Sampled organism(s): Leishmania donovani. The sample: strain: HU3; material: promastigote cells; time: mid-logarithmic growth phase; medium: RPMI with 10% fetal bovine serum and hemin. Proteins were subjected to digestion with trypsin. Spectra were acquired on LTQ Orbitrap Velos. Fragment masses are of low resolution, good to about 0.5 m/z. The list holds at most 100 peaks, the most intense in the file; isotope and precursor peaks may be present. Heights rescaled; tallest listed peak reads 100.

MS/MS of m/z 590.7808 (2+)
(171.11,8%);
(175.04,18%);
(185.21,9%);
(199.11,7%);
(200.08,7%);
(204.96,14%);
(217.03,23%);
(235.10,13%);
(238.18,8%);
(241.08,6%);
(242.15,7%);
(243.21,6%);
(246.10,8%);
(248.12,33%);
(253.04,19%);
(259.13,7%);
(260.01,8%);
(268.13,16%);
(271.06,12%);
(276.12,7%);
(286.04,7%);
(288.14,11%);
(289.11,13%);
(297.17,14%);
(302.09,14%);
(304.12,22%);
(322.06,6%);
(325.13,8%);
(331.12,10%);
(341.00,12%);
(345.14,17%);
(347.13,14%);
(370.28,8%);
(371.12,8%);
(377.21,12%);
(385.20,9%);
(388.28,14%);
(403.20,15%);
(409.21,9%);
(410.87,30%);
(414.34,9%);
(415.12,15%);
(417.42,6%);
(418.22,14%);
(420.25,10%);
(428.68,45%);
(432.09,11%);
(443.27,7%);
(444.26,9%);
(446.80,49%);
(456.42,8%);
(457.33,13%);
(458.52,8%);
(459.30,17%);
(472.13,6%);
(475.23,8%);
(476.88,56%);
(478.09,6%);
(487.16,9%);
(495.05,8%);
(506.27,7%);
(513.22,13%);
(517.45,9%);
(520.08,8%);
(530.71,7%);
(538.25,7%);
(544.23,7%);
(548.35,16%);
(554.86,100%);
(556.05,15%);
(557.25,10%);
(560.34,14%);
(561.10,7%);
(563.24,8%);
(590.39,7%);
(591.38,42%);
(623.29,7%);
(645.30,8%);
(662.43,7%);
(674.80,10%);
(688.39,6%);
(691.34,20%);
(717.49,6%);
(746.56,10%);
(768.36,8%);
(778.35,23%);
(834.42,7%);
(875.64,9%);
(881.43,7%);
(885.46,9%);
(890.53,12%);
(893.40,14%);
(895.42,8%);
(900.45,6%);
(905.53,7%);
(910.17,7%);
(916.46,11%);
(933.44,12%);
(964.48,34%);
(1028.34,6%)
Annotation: 199.11 [b2-H2O], 217.03 [b2], 248.12 [y2], 260.01 [a3], 288.14 [b3], 347.13 [y3], 385.20 [b4-H2O], 403.20 [b4], 418.22 [y4], 472.13 [b5-H2O], 691.34 [y6], 778.35 [y7], 834.42 [b8], 893.40 [y8], 933.44 [b9], 964.48 [y9]
Candidates, best first:
  TDADSIC(+57.02)AVTK, 99%
Modifications: carbamidomethylation on C7; Elemental formula: C47H81N13O20S; Calculated monoisotopic mass: 1179.5442 Da; Share of listed intensity explained: 19%; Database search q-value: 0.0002; Precursor neutral mass: 1179.547 Da